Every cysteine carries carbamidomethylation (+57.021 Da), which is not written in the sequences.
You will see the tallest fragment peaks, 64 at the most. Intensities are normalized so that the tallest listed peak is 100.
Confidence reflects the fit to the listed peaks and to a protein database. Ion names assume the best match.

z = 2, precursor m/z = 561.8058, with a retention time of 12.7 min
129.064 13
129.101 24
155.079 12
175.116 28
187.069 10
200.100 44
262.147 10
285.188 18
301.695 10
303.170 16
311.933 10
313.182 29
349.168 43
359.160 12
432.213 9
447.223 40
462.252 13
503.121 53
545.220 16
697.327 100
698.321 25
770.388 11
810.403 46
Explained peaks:
mz,ion
175.116,y1 +R
303.170,y3 +GA
432.213,y4 +E
697.327,y6 +HQ
349.168,y6^2
810.403,y7 +L
462.252,y8^2 +L
129.064,b2 +GA
200.100,b3 +A
313.182,b4 +L
285.188,a4
187.069,internal EG
Suggested sequence: GAALLHQEGAR - very strong
Chemical formula: C47H79N17O15 | Calculated mass: 1121.5942 Da | Precursor mass error: +2.6 ppm | Bonds covered: 7 of 10 | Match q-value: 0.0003

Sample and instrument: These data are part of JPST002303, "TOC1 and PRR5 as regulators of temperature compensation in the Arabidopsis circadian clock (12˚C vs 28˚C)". Derived from Arabidopsis thaliana. Protease used: trypsin. Note that the data were acquired on Orbitrap Exploris 480 with HCD fragmentation.